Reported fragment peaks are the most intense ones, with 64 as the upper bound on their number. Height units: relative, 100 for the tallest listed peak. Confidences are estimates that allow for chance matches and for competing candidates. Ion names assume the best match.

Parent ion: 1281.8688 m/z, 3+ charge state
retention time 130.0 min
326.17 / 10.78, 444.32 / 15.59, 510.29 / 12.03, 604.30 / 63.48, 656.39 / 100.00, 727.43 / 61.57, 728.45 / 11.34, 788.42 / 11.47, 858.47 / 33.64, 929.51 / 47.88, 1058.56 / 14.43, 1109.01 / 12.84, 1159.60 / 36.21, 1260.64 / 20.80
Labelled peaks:
y4: 444.32
y6 +PD: 656.39
y7 +A: 727.43
y8 +M: 858.47
y9 +A: 929.51
y10 +E: 1058.56
y11 +T: 1159.60
y12 +T: 1260.64
int. PDILA: 510.29
Candidates, best first:
1. IDEPSTPYHSMMGDDEDAC[+57.0215]SDTETTEAMAPDILAK	60%
Observed mass: 3842.585 Da

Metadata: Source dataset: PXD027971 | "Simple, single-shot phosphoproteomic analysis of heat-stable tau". Species listed for the study: Macaca mulatta and Rattus norvegicus. The sample: material: dorsolateral prefrontal cortex; time: 25.3 years of age; age group: aged; extract: heat-stable fraction, total lysate (unenriched). The proteins underwent trypsin digestion. Spectrometer: Q Exactive.